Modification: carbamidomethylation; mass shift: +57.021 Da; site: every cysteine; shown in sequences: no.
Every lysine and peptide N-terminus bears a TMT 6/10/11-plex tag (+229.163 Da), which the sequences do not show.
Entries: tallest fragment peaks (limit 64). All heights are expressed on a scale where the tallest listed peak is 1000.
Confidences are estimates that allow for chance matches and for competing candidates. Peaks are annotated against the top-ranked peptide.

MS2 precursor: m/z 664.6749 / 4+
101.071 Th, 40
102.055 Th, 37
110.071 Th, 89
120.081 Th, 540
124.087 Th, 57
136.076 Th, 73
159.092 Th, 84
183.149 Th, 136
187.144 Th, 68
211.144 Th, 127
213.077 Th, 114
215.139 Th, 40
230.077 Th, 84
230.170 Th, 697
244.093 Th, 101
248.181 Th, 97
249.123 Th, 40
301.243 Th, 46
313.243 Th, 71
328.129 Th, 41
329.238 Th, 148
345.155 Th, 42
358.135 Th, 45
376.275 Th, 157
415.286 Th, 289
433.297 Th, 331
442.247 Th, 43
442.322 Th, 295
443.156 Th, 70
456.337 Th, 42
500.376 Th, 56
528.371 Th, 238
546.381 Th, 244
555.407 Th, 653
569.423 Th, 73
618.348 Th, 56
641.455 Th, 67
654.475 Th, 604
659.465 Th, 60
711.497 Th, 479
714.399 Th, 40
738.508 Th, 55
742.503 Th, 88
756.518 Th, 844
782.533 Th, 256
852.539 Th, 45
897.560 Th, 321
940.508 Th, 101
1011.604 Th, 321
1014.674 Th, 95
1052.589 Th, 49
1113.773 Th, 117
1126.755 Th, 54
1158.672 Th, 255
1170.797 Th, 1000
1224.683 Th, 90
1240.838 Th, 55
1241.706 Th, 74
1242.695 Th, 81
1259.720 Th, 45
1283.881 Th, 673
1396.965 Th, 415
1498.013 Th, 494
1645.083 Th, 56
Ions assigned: y1 +K = 376.28; y2 +G = 433.30; y3 +L = 546.38; y4 +L = 659.47; y5 +P = 756.52; y6 +K = 1113.77; y7 +G = 1170.80; y8 +L = 1283.88; y9 +L = 1396.97; y10 +T = 1498.01; y11 +F = 1645.08; b1 +V = 329.24; b2 +L = 442.32; b3 +L = 555.41; b4 +V = 654.48; b5 +G = 711.50; b6 +A = 782.53; b7 +D = 897.56; b8 +N = 1011.60; b9 +F = 1158.67; b10 +T = 1259.72; y2-18 = 415.29; y3-18 = 528.37; y4-18 = 641.46; b10-18 = 1241.71; b10-17 = 1242.70; a1 = 301.24; internal PL-28 = 183.15; internal TL-28 = 187.14; internal PL = 211.14; internal TL = 215.14; internal DN = 230.08; internal GAD = 244.09; internal FT = 249.12; internal GADN = 358.14; immonium F = 120.08; cleaved tag = 230.17
Proposed peptide: VLLVGADNFTLLGKPLLGK, 99%
Molecular formula: C117[13C]12H218N25[15N]3O30
Error: -0.1 ppm
Share of listed intensity explained: 86%
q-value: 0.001
Protein: Large ribosomal subunit protein bL21m (MRPL21, Q7Z2W9)
Protein's organism: Homo sapiens
Order not fixed by the main ion series: none

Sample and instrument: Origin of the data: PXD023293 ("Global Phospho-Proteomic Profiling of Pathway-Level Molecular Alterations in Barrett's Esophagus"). Sampled organism(s): Homo sapiens. Sample details: material: esophageal biopsy; multiplexed: Barrett's esophagus, paired adjacent normal and non-Barrett's control biopsies. The protease here was trypsin. Data acquired on Q Exactive HF-X. Multiply charged fragments may be listed at their singly charged m/z, since the data were charge-deconvoluted.